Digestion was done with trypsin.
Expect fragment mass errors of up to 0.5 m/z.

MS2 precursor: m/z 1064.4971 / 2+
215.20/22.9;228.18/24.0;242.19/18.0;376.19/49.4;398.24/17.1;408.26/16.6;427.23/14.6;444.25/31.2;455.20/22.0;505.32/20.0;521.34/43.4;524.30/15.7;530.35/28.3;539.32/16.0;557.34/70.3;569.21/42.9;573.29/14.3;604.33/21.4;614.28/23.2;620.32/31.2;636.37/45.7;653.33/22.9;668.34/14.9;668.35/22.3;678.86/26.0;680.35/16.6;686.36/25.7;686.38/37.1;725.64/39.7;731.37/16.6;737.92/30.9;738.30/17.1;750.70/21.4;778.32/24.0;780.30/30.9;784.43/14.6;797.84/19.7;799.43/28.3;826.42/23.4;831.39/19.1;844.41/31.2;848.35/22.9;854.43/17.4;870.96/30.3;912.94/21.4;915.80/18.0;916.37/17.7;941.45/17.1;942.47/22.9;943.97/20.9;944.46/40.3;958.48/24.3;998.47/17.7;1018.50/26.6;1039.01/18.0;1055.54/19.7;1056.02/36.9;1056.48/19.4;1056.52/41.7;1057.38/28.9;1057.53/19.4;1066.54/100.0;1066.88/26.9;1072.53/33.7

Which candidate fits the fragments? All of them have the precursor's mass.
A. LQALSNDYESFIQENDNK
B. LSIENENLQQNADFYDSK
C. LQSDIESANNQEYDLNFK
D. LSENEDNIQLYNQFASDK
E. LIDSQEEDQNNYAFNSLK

C

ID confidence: confident
Assigned peaks: [(242.19, "b2"), (408.26, "y3"), (427.23, "b4-NH3"), (444.25, "b4"), (521.34, "y4"), (539.32, "b5-H2O"), (557.34, "b5"), (636.37, "y5"), (668.35, "b6-H2O"), (686.38, "b6"), (799.43, "y6"), (826.42, "b8-H2O"), (844.41, "b8"), (941.45, "b9-NH3"), (943.97, "y16²⁺"), (958.48, "b9"), (1056.52, "y8"), (1057.38, "y8 isotope"), (1072.53, "b10")]